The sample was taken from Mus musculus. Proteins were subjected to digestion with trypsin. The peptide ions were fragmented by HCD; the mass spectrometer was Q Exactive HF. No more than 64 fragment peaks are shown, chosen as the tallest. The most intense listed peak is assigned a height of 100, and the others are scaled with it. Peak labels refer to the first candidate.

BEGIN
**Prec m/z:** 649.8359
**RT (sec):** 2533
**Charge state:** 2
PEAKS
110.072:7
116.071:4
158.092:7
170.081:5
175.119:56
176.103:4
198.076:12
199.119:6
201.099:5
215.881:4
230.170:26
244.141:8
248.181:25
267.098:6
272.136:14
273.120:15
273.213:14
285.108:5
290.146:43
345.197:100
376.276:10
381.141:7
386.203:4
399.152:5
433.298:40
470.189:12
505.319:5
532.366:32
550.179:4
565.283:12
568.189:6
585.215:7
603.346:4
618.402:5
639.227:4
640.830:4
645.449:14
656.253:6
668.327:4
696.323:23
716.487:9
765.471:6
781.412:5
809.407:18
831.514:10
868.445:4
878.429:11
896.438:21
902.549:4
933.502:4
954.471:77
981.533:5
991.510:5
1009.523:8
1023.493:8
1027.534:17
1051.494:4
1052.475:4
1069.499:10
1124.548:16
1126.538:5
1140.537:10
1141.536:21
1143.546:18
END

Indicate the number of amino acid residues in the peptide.
9 residues.

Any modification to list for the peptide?
Yes: a TMT 6/10/11-plex tag on the N-terminus and deamidation on N8.

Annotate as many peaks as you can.
175.119 y(1) +R | 290.146 y(2) +N[+0.9840] | 603.346 y(5) +LSL | 954.471 y(8) +GYM | 345.197 b(1) +[+229.1629]-D | 565.283 b(3) +GY | 696.323 b(4) +M | 809.407 b(5) +L | 896.438 b(6) +S | 1009.523 b(7) +L | 1124.548 b(8) +N[+0.9840] | 158.092 y(1)-NH3 | 272.136 y(2)-H2O | 273.120 y(2)-NH3 | 386.203 y(3)-NH3 | 878.429 b(6)-H2O | 991.510 b(7)-H2O | 668.327 a(4) | 781.412 a(5) | 868.445 a(6) | 981.533 a(7) | 640.830 prec-H2O²⁺ | 230.170 whole tag

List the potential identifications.
[+229.1629]-DGYMLSLN[+0.9840]R
Probability: 99%

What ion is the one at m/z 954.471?
m/z 954.471 corresponds to y(8), i.e. the last 8 residues (GYMLSLNR), charge 1+.

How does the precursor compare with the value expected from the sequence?
Taking 649.8342 as the calculated m/z, the error equals +2.6 ppm.

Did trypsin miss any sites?
No.

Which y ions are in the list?
y1, y2, y5 and y8.